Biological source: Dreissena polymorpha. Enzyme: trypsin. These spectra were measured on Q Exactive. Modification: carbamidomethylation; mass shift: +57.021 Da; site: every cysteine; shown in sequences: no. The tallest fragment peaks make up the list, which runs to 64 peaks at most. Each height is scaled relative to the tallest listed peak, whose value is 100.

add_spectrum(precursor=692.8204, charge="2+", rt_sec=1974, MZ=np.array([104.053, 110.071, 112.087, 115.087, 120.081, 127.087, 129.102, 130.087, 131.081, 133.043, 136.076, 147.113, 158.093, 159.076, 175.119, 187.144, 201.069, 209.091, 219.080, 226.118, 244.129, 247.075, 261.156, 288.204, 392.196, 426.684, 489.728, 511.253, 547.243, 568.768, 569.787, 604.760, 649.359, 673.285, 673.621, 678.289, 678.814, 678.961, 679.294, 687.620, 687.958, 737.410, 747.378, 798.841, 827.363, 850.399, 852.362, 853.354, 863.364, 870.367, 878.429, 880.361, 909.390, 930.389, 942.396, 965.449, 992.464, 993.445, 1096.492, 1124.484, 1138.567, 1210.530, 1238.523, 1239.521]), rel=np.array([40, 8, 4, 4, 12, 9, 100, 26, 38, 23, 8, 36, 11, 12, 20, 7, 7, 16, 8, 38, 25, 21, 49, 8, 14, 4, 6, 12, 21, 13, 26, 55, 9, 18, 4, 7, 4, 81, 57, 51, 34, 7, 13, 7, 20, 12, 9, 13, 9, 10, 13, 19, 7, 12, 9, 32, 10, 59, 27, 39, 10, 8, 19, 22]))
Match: MDAGERGYLMNK [90%]
Mods: none | Matched intensity: 45% | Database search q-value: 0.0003 | Species: Dreissena polymorpha | Residues the ladder does not order: M1-D2, A3-Y8
Assignments: immonium M = 104.053, immonium R-NH3 = 112.087, y1-H2O = 129.102, y1-NH3 = 130.087, immonium Y = 136.076, y1 = 147.113, a2 = 219.080, y2-NH3 = 244.129, b2 = 247.075, y2 = 261.156, y3 = 392.196, y10(2+) = 569.787, a8 = 852.362, b8 = 880.361, a9 = 965.449, b9 = 993.445, a10 = 1096.492, b10 = 1124.484, y10 = 1138.567, a11 = 1210.530, b11 = 1238.523, b11 13C = 1239.521